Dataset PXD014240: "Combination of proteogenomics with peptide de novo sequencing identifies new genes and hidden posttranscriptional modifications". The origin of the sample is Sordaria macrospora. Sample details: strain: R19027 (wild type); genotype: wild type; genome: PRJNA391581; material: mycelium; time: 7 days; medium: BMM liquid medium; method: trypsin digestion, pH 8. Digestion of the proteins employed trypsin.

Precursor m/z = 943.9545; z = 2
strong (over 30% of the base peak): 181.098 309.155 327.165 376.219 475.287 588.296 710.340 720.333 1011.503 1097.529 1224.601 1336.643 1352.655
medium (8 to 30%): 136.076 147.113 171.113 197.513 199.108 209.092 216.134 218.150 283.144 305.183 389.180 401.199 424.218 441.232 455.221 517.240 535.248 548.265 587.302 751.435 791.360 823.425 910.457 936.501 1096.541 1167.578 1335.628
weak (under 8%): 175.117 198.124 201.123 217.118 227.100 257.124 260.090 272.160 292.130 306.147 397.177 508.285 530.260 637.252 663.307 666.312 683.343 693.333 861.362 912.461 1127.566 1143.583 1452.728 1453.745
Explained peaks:
147.113,y1
218.150,y2
305.183,y3
376.219,y4
475.287,y5
751.435,y7
936.501,y9
1096.541,y10
1167.578,y11
1224.601,y12
1352.655,y13
209.092,b2
306.147,b3
535.248,b5
663.307,b6
720.333,b7
791.360,b8
201.123,y2-17
1335.628,y13-17
389.180,b4-18
517.240,b5-18
181.098,a2
171.113,internal VA
199.108,internal PT
257.124,internal QQ
292.130,internal QY
309.155,internal PTQ-18
327.165,internal PTQ
424.218,internal PPTQ
455.221,internal PTQQ
136.076,Imm-Y
1336.643,y13-17 iso1
Possible identities:
1. (-17.03)-QPPTQQGAC(+57.02)GQYIVASAK (0.99)
Formula: C81H127N23O27S
Precursor mass error: -2.5 ppm
Backbone bonds with an ion: 13 of 17
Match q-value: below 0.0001
Taxon: Sordaria macrospora
Residues whose order the peaks leave open: Q1-P2, T4-Q5, G10-Q11, Y12-I13